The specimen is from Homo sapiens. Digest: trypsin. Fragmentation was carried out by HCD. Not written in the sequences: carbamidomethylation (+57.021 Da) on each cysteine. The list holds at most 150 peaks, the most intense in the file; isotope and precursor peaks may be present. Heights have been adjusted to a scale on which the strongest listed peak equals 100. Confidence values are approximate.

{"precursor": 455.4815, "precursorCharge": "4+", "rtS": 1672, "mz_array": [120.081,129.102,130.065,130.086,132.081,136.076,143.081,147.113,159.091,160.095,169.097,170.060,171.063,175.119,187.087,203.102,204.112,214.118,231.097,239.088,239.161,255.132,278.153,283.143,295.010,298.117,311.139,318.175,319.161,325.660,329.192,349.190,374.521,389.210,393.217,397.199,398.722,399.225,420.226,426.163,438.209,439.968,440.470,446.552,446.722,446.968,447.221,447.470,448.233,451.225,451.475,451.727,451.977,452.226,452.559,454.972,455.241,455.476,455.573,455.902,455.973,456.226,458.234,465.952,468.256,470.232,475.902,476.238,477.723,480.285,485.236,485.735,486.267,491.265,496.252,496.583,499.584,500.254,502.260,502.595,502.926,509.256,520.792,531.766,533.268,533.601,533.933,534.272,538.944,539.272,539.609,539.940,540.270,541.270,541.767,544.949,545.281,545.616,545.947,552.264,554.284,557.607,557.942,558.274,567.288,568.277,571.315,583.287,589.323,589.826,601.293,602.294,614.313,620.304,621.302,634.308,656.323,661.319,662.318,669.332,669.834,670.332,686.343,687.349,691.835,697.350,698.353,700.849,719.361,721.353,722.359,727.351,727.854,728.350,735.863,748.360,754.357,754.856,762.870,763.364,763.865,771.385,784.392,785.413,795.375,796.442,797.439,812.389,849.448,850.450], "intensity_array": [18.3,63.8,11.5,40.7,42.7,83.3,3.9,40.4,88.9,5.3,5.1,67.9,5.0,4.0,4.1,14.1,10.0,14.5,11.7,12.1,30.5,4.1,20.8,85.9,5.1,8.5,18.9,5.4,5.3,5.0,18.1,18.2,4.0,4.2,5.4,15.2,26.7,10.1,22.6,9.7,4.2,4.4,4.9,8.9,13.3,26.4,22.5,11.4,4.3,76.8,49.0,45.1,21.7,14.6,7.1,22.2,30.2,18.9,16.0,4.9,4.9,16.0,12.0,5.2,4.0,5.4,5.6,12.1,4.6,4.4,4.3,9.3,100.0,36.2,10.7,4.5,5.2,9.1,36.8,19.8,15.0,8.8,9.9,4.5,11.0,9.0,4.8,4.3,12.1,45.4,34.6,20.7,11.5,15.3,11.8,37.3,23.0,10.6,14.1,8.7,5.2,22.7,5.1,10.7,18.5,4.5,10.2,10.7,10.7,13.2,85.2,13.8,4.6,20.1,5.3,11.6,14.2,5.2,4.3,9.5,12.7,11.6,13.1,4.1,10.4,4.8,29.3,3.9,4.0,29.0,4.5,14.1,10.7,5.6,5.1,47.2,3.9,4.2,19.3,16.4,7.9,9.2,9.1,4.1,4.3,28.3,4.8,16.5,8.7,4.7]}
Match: WQSRHQFKTEAAAMK
P(correct): 0.99
PTMs: none | Molecular formula: C80H123N25O22S | Calculated monoisotopic mass: 1817.8995 Da | Error: -1.4 ppm | Share of listed intensity explained: 37% | Cleavages seen: 11 of 14 | From protein: Centrosomal AT-AC splicing factor (CENATAC, Q86UT8) | Protein positions: 310-324 | Taxon: Homo sapiens | Precursor neutral mass: 1817.897 Da | Residues whose order the peaks leave open: S3-R4, H5-F7
Annotation: 147.113 (y1) | 278.153 (y2) | 349.190 (y3) | 420.226 (y4) | 491.265 (y5) | 620.304 (y6) | 721.353 (y7) | 849.448 (y8) | 502.260 (y13(3+)) | 544.949 (y14(3+)) | 558.274 (b4) | 485.735 (b7(2+)) | 735.863 (b12(2+)) | 771.385 (b13(2+)) | 129.102 (y1-H2O) | 130.086 (y1-NH3) | 298.117 (b2-NH3) | 541.270 (b8-NH3(2+)) | 691.835 (b11-NH3(2+)) | 727.351 (b12-NH3(2+)) | 762.870 (b13-NH3(2+)) | 451.225 (p-NH3(4+)) | 214.118 (internal AAA) | 509.256 (internal QSRH) | 120.081 (Imm-F) | 159.091 (Imm-W) | 160.095 (Imm-W isotope) | 451.475 (p-NH3(4+) isotope) | 451.727 (p-NH3(4+) 2nd isotope) | 451.977 (p-NH3(4+) 3rd isotope) | 502.595 (y13(3+) isotope) | 502.926 (y13(3+) 2nd isotope) | 541.767 (b8-NH3(2+) isotope) | 545.281 (y14(3+) isotope) | 545.616 (y14(3+) 2nd isotope) | 545.947 (y14(3+) 3rd isotope) | 621.302 (y6 isotope) | 722.359 (y7 isotope) | 727.854 (b12-NH3(2+) isotope) | 728.350 (b12-NH3(2+) 2nd isotope) | 850.450 (y8 isotope)